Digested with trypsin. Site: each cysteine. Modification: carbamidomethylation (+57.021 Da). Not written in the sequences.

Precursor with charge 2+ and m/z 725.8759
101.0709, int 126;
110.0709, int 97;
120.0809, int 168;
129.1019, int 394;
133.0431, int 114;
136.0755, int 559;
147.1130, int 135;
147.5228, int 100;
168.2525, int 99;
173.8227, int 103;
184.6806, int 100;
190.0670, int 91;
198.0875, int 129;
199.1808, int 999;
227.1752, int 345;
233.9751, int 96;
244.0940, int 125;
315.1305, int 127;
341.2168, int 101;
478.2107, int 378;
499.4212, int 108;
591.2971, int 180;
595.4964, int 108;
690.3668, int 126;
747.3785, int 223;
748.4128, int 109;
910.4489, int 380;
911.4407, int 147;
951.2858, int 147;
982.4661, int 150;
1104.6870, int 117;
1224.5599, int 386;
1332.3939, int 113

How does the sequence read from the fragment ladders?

Charge 2+ and m/z 725.8759 put the neutral mass of the precursor at 1449.737 Da.

y ions, from the C-terminus, starting at water plus a proton (19.018):
y1 147.1130: +128.0952 = K
y? 478.2107: +331.0977 = residues left unassigned
y? 591.2971: +113.0864 = L/I
y? 690.3668: +99.0697 = V
y? 747.3785: +57.0117 = G
y? 910.4489: +163.0704 = Y
y? 1224.5599: +314.1110 = residues left unassigned
Remaining mass between the last y ion and MH+: 226.18 = maybe L/I + L/I

b ions: N-terminus first, starting mass one proton (1.007):
b2 227.1752: +226.1679 = maybe L/I + L/I
b3 341.2168: +114.0416 = N

From b 341.2168, y 910.4489 and the neutral mass: 200.09 = a gap consistent with A + E

Together the steps give [226.1679]N[200.09]YGVL[331.0977]K, with each open stretch written as its mass. Mass does not tell L from I, so L stands for either.

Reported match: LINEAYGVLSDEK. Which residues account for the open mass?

Gap 226.1679 -> LI (226.168)
Gap 200.09 -> EA (200.080)
Gap 331.0977 -> SDE (331.102)
Peptide mass: 1449.735 Da (calculated).

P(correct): 99%
Peak identities:
| m/z | ion |
|---|---|
| 147.1130 | y1+ +K |
| 478.2107 | y4+ +SDE |
| 591.2971 | y5+ +L |
| 690.3668 | y6+ +V |
| 747.3785 | y7+ +G |
| 910.4489 | y8+ +Y |
| 1224.5599 | y11+ +NEA |
| 227.1752 | b2+ +LI |
| 341.2168 | b3+ +N |
| 129.1019 | y1-H2O+ |
| 199.1808 | a2+ |
| 244.0940 | internal-NE |
| 315.1305 | internal-NEA |
| 136.0755 | imm(Y) |